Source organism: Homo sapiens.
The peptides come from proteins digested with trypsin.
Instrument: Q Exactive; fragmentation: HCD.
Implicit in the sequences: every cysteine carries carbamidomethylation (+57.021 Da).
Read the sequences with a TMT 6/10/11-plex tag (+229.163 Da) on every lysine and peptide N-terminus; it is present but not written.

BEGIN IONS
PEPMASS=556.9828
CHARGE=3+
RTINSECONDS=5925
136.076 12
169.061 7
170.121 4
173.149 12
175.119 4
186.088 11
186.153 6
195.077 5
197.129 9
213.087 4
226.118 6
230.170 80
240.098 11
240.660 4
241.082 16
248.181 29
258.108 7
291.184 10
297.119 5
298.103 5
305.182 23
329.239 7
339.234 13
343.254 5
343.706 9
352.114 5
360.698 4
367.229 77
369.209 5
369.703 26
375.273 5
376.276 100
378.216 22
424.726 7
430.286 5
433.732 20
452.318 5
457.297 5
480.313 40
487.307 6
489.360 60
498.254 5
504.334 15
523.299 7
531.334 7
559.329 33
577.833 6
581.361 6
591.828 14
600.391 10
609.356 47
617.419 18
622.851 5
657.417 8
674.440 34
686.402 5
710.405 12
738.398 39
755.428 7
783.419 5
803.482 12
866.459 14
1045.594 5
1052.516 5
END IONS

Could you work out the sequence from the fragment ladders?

Precursor m/z 556.9828, charge 3+, neutral mass 1667.927 Da.

y series from the C-terminal end, starting value H2O + H+ (19.018):
y1 376.276: +357.258 = K(+229.16)
y2 489.360: +113.084 = L/I
y3 617.419: +128.059 = Q
y4 674.440: +57.021 = G
y5 803.482: +129.042 = E
From the final y ion to the full peptide (MH+): 865.45 = a gap, not read here

From the N-terminus, the b series, with one proton (1.007) as its origin:
b1 367.229: +366.222 = H with the terminal +229.16
b2 480.313: +113.084 = L/I
b3 609.356: +129.043 = E
b4 738.398: +129.042 = E
b5 866.459: +128.061 = Q
b7 1052.516: +186.057 = a gap that could be A + D, or E + G
Beyond the last b ion, up to the whole peptide (MH+, less water): 598.41 = a gap, not read here

The matched peptide is HLEEQEGQLK, calculated mass 1667.925 Da. The ladders do not distinguish L from I.

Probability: 0.99
Ions assigned: {"y(1)": 376.276, "cleaved tag": 230.170, "b(1)": 367.229, "y(2)": 489.360, "b(3)": 609.356, "b(2)": 480.313, "b(4)": 738.398, "y(4)": 674.440, "b(4) 2+": 369.703, "b(3) 2+": 305.182, "b(5) 2+": 433.732, "y(3)": 617.419, "b(5)": 866.459, "a(1)": 339.234, "y(5)": 803.482, "a(4)": 710.405, "int. EQ-H2O": 240.098, "int. GQ": 186.088, "y(3)-NH3": 600.391, "y(4)-NH3": 657.417, "b(5)-H2O 2+": 424.726, "int. EQ": 258.108, "a(3)": 581.361, "a(2)": 452.318, "b(7)": 1052.516, "b(6) 2+": 498.254, "b(2) 2+": 240.660, "b(4)-H2O 2+": 360.698}